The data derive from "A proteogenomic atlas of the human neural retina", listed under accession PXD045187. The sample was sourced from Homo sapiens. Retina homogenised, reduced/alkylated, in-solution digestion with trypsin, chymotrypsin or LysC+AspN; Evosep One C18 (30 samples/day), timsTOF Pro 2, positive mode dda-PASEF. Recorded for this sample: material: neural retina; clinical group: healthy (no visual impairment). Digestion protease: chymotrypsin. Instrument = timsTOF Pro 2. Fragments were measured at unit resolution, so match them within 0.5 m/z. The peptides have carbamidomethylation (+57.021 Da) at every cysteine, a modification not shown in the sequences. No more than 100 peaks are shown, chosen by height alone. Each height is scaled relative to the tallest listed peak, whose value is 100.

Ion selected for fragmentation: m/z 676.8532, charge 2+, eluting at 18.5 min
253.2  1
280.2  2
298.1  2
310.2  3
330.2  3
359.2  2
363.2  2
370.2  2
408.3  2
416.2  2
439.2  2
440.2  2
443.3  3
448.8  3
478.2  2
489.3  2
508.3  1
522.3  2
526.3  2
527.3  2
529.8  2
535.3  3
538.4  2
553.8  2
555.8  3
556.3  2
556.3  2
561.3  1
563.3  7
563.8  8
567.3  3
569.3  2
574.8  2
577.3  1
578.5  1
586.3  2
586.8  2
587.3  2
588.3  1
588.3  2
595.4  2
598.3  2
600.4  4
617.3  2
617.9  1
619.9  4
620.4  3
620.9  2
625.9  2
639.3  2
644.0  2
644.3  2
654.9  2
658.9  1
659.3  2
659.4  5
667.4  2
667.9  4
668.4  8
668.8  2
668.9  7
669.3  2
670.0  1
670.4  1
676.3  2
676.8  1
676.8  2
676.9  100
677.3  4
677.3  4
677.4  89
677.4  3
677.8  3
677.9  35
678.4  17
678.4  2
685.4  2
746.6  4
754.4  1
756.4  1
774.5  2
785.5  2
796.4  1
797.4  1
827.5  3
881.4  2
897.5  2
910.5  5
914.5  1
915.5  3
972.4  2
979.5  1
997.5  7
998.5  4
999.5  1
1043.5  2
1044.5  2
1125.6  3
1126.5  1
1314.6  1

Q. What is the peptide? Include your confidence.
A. NLKSLEAASEKY
Match confidence: near certain

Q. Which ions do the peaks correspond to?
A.
310.2 → y2
439.2 → y3
443.3 → b4
526.3 → y4
538.4 → b5-H2O
556.3 → b5
563.3 → y10^2
619.9 → y11^2
667.4 → b6-H2O
667.9 → p-H2O^2
668.4 → y6
685.4 → b6
756.4 → b7
797.4 → y7
827.5 → b8
910.5 → y8
914.5 → b9
979.5 → y9-H2O
997.5 → y9
998.5 → y9 13C
1043.5 → b10
1125.6 → y10
1126.5 → y10 13C